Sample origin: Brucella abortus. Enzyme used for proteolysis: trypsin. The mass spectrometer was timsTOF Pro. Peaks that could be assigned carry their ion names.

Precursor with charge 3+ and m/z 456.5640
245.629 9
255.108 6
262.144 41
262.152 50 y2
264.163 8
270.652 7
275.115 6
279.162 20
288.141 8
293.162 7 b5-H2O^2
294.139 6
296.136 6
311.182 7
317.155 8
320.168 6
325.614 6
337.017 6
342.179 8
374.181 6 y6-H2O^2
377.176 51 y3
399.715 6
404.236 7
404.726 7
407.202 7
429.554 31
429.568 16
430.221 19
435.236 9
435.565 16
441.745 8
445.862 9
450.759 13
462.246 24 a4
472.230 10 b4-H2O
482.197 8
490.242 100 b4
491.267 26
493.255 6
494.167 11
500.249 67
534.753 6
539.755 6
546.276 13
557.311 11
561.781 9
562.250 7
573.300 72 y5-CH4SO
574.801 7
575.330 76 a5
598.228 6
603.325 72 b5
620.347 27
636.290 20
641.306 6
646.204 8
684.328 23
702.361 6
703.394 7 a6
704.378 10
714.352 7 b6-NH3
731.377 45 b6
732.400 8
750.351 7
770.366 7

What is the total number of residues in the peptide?
11 amino acid residues.

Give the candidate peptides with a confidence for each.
{"FRGELQM[+15.9949]LDSR": "confident"}

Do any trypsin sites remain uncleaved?
Number missed: 1, directly after R2.

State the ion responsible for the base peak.
The ion observed at m/z 490.242 is b4. It represents the first 4 residues (FRGE), charge 1+.

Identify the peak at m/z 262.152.
m/z 262.152 = y2; the last 2 residues (SR), charge 1+.